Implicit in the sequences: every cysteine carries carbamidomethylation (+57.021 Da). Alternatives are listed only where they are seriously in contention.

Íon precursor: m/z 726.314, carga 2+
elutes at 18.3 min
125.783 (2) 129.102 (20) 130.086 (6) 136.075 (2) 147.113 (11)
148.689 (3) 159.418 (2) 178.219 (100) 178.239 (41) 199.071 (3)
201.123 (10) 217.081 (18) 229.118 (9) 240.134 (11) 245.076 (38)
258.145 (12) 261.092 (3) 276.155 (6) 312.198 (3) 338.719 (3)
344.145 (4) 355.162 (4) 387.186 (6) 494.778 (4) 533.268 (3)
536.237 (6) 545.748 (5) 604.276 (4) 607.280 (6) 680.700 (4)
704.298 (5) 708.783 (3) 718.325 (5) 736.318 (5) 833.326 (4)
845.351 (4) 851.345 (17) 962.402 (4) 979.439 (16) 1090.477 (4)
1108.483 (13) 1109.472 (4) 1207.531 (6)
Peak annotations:
y1 147.113
y2 276.155
y4 536.237
y5 607.280
y6 736.318
y7 851.345
y8 979.439
y9 1108.483
y10++ 604.276
b2 245.076
b3 344.145
b7 845.351
y1-H2O 129.102
y1-NH3 130.086
y2-H2O 258.145
y3-H2O 387.186
y7-H2O 833.326
y9-H2O 1090.477
a2 217.081
EV-CO internal 201.123
EV internal 229.118
ME internal 261.092
Call: DEVEKDEAMEEK
Confidence: 0.99
PTMs: none | Bond coverage: 9 of 11 | Measured neutral mass: 1450.613 Da | Residues the ladder does not order: D1-E2, M9-E10

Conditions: organism=Arabidopsis thaliana. Sample conditions: strain: Col-0; method: IP-MS, 140 min gradient, Orbitrap. The digest was prepared with trypsin. The data were collected using HCD fragmentation.